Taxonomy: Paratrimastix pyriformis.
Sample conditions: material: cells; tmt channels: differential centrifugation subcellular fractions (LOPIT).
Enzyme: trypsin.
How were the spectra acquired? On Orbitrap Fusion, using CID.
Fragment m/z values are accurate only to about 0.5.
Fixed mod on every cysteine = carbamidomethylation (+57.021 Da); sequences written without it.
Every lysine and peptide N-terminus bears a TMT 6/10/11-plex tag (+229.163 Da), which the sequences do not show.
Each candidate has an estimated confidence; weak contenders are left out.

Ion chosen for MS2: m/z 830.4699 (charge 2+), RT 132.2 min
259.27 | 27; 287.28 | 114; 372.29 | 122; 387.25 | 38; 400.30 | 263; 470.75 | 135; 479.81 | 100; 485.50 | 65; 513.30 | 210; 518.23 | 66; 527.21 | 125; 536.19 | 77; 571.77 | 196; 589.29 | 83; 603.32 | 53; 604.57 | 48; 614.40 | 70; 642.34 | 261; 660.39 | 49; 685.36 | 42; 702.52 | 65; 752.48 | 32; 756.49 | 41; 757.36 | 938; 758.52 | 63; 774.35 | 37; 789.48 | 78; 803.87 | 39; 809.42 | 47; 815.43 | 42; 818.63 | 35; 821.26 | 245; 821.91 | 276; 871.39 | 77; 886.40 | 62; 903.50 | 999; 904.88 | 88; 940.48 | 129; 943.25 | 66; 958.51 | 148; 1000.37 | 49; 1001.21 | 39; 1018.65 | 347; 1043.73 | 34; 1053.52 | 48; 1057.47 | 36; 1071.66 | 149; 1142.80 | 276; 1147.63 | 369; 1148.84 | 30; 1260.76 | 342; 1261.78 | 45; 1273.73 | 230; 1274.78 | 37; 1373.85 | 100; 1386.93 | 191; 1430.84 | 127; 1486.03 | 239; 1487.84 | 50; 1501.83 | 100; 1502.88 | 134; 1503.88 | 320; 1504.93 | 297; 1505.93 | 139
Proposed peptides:
- GLLEDNSLAMLVR - high, 99%
PTMs: only the fixed ones | Error: +1.5 ppm | Matched intensity: 67% | Backbone bonds with an ion: 12 of 12 | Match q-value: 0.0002 | Taxon: Paratrimastix pyriformis | Order taken from the database: none
Marked peaks: [(259.27, "a1"), (287.28, "b1"), (372.29, "a2"), (387.25, "y3"), (400.30, "b2"), (485.50, "a3"), (513.30, "b3"), (518.23, "y4"), (589.29, "y5"), (614.40, "a4"), (642.34, "b4"), (685.36, "y6-NH3"), (702.52, "y6"), (757.36, "b5"), (758.52, "b5 iso1"), (789.48, "y7"), (871.39, "b6"), (886.40, "y8-NH3"), (903.50, "y8"), (940.48, "b7-H2O"), (958.51, "b7"), (1018.65, "y9"), (1043.73, "a8"), (1053.52, "b8-H2O"), (1071.66, "b8"), (1142.80, "b9"), (1147.63, "y10"), (1260.76, "y11"), (1261.78, "y11 iso1"), (1273.73, "b10"), (1274.78, "b10 iso1"), (1373.85, "y12"), (1386.93, "b11"), (1486.03, "b12")]